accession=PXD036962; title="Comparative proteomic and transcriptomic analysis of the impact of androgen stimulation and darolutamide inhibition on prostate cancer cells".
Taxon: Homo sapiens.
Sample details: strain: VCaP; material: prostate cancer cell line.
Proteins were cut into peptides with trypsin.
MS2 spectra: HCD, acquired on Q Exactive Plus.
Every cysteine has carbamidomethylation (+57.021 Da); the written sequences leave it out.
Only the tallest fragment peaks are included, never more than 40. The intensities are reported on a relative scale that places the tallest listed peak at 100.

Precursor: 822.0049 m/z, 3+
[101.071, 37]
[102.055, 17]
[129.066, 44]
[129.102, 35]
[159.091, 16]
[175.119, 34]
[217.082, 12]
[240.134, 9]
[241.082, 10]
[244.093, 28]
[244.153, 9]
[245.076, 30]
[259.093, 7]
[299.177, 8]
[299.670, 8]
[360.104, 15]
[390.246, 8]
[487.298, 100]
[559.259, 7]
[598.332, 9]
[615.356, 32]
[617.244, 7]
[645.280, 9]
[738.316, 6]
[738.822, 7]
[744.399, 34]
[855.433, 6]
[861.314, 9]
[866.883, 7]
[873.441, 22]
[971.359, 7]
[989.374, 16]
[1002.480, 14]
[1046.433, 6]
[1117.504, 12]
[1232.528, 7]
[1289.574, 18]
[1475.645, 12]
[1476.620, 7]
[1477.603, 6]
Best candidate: GADEDDEKEWGDDEEEQPSKR
Match probability: 0.99
Modifications: none
Chemical formula: C99H146N28O46
Calculated mass: 2462.9946 Da
Mass error: -0.7 ppm
Backbone bonds with an ion: 15 of 20
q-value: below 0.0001
Taxon: Homo sapiens
Peaks accounted for: 101.07 is a2 | 102.06 is imm(E) | 129.07 is b2 | 159.09 is imm(W) | 175.12 is y1 | 217.08 is internal-DE-CO | 241.08 is internal-EE-H2O | 244.09 is b3 | 244.15 is y4(2+) | 245.08 is internal-DE | 259.09 is internal-EE | 299.18 is y5-H2O(2+) | 299.67 is y5-NH3(2+) | 360.10 is internal-DED | 390.25 is y3 | 487.30 is y4 | 559.26 is y9(2+) | 598.33 is y5-NH3 | 615.36 is y5 | 645.28 is y11(2+) | 738.32 is y12(2+) | 738.82 is y12(2+) 13C | 744.40 is y6 | 855.43 is y7-H2O | 866.88 is y14(2+) | 873.44 is y7 | 971.36 is b9-H2O | 989.37 is b9 | 1002.48 is y8 | 1046.43 is y17(2+) | 1117.50 is y9 | 1232.53 is y10 | 1289.57 is y11 | 1475.65 is y12